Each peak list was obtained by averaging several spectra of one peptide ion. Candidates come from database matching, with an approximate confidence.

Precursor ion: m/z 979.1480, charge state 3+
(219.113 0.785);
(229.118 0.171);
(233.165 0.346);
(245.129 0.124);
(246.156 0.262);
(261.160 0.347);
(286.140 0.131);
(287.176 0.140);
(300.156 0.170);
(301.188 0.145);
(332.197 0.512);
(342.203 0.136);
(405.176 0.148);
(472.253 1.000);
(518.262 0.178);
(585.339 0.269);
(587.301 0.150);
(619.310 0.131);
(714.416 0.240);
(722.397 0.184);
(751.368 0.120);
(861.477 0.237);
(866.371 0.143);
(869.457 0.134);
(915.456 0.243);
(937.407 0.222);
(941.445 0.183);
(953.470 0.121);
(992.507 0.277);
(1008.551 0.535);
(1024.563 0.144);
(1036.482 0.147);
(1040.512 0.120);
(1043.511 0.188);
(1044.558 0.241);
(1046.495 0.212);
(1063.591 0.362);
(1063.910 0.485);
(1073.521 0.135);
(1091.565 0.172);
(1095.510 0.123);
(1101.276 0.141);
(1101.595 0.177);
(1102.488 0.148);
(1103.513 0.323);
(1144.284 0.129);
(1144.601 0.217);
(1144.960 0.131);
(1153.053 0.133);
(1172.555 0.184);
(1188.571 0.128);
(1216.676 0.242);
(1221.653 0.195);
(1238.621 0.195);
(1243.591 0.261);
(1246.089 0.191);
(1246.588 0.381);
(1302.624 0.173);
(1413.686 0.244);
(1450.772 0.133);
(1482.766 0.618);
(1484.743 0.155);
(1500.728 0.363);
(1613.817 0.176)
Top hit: FAIIDAVNGEEYLSGLAEC[Propionamide]FHLPEAR
Reliability: almost certain, 99%
Modified residues: propionamide on C19
Chemical formula: C132H199N33O41S
Share of listed intensity explained: 45%
Taxon: Escherichia coli
Matched peaks: b2 (219.11) | internal-ID (229.12) | y2 (246.16) | internal-DAV (286.14) | internal-IDA (300.16) | b3 (332.20) | internal-IID (342.20) | y4 (472.25) | y5 (585.34) | y6 (722.40) | y7 (869.46) | y16++ (953.47) | y8 (1043.51) | y18++ (1046.50) | y19++ (1103.51) | y20++ (1153.05) | y9 (1172.56) | y21++ (1188.57) | y10 (1243.59) | y22++ (1246.09) | y22++ M+1 (1246.59) | y23++ (1302.62) | y12 (1413.69) | y13 (1500.73) | y14 (1613.82)

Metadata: Sample species: Escherichia coli. Spectra were acquired by HCD fragmentation.